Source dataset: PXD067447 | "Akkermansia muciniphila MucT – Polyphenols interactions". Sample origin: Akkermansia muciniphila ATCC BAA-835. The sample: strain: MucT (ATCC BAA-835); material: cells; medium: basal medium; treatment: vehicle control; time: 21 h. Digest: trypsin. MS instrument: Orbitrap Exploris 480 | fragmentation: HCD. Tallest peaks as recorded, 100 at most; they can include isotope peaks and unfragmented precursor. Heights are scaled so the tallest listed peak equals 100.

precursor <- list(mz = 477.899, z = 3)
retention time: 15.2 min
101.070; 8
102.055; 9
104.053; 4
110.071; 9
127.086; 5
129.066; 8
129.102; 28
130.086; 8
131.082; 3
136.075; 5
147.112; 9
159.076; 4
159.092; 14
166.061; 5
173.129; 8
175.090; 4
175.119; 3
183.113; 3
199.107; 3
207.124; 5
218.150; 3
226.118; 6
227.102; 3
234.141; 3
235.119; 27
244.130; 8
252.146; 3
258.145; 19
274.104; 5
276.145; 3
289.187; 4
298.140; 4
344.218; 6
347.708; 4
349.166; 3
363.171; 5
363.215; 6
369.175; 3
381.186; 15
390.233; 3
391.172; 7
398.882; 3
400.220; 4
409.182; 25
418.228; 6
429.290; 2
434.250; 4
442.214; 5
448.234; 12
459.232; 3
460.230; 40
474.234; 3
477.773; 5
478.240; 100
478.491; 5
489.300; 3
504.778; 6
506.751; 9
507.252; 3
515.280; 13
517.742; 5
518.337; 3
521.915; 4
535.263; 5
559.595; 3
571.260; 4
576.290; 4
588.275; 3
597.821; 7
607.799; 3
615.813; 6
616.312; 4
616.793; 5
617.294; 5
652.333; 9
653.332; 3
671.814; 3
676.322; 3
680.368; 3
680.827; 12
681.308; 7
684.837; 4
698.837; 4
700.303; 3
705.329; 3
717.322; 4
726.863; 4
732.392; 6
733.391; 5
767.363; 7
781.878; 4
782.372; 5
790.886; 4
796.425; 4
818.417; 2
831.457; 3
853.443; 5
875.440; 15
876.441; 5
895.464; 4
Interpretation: AGAYGHGLEQVC[+71.0371]R
Match confidence: 90%
Alternative assignments: none close
Modifications: propionamide on C12 | Intensity explained: 19% | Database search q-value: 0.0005 | Source protein: Alanine racemase (Amuc_2011, B2UP50) | Position in protein: 40-52 | Protein's organism: Akkermansia muciniphila | Observed mass: 1430.675 Da
Ions assigned: 175.119 (y1) | 349.166 (y2) | 448.234 (y3) | 576.290 (y4) | 705.329 (y5) | 818.417 (y6) | 875.440 (y7) | 506.751 (y8^2) | 535.263 (y9^2) | 616.793 (y10^2) | 680.827 (y12^2) | 129.066 (b2) | 363.171 (b4) | 671.814 (y12-H2O^2) | 101.070 (a2) | 102.055 (Imm-E) | 110.071 (Imm-H) | 136.075 (Imm-Y) | 507.252 (y8^2 M+1) | 617.294 (y10^2 M+1) | 876.441 (y7 M+1)